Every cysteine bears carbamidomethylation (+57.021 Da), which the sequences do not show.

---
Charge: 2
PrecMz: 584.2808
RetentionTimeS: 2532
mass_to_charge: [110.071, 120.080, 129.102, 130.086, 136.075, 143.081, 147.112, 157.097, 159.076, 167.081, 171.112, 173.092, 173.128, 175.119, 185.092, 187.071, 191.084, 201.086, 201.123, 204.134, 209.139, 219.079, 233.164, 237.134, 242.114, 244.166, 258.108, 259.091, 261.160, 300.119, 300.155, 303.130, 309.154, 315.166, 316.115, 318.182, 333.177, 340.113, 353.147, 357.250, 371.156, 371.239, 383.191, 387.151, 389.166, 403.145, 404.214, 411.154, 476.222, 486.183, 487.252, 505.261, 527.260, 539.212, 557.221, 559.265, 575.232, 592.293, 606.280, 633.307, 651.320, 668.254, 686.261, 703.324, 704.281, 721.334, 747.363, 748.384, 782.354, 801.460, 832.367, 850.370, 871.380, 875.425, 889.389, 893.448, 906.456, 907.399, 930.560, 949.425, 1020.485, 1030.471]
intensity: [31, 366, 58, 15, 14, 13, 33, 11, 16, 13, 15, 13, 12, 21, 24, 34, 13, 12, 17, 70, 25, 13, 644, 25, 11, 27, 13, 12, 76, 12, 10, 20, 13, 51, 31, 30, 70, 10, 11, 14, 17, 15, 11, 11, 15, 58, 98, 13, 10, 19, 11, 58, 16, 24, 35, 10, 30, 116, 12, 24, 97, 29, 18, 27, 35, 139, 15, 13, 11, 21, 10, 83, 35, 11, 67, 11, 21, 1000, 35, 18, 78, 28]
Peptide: FIGEESTAEGK
Reliability: 0.99
Not ruled out: none in contention
PTMs: none | Elemental formula: C50H78N12O20 | Precursor mass error: +1.3 ppm | Intensity explained: 77% | Order not fixed by the main ion series: none
Fragment annotation:
147.112,y1
204.134,y2
333.177,y3
404.214,y4
505.261,y5
592.293,y6
721.334,y7
850.370,y8
907.399,y9
1020.485,y10
261.160,b2
318.182,b3
129.102,y1-H2O
130.086,y1-NH3
315.166,y3-H2O
487.252,y5-H2O
703.324,y7-H2O
832.367,y8-H2O
889.389,y9-H2O
233.164,a2
159.076,internal-GE-CO
171.112,internal-IG
173.092,internal-TA
187.071,internal-GE
201.086,internal-AE
258.108,internal-AEG
259.091,internal-EE
300.155,internal-IGE
316.115,internal-GEE
389.166,internal-ESTA
403.145,internal-GEES
120.080,imm(F)

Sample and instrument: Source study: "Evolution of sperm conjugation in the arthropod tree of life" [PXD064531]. Recorded for this sample: organism: Cuerna striata; material: spermatostyles (pooled from several males); extract: SDS-PAGE gel slice, in-gel tryptic digest; fraction: gel slice 4. Proteins were proteolysed with trypsin. Instrument | Orbitrap Fusion Lumos.